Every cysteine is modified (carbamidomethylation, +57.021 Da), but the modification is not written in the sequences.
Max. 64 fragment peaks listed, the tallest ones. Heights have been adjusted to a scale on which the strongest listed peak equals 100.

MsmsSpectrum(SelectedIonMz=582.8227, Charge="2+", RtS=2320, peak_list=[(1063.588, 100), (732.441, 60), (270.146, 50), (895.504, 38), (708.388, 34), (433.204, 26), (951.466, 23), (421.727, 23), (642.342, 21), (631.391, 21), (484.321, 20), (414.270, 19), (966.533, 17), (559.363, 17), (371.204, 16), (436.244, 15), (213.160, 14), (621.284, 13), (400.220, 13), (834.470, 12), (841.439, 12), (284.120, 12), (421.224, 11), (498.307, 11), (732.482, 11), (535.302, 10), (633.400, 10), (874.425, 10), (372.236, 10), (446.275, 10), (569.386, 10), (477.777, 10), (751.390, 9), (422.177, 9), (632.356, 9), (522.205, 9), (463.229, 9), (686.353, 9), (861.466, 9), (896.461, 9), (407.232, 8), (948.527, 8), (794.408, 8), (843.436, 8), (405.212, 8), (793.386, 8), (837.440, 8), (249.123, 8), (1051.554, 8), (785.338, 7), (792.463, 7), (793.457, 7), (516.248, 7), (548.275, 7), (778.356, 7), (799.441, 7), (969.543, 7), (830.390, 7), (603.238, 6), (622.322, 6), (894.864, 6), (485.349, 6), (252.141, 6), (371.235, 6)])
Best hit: TPAYTFIPVR
Estimated confidence: very high
Alternatives: none in contention
Modifications: none; Theoretical neutral mass: 1163.6339 Da; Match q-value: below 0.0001; Protein: TonB-dependent receptor (CCNA_03249, A0A0H3CBW4); Organism: Caulobacter vibrioides; Measured neutral mass: 1163.631 Da
Matched peaks:
- y3, 371.24
- y4, 484.32
- y5, 631.39
- y6, 732.44
- y7, 895.50
- y8, 966.53
- y9, 1063.59
- b3, 270.15
- b4, 433.20
- b7, 794.41
- y8-H2O, 948.53
- b5-H2O, 516.25
- a4, 405.21

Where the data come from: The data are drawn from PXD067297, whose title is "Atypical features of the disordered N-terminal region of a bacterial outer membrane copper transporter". Taxon: Caulobacter vibrioides NA1000. The sample: strain: NA1000; medium: PYE. The digesting enzyme was trypsin. Spectrometer: timsTOF Pro.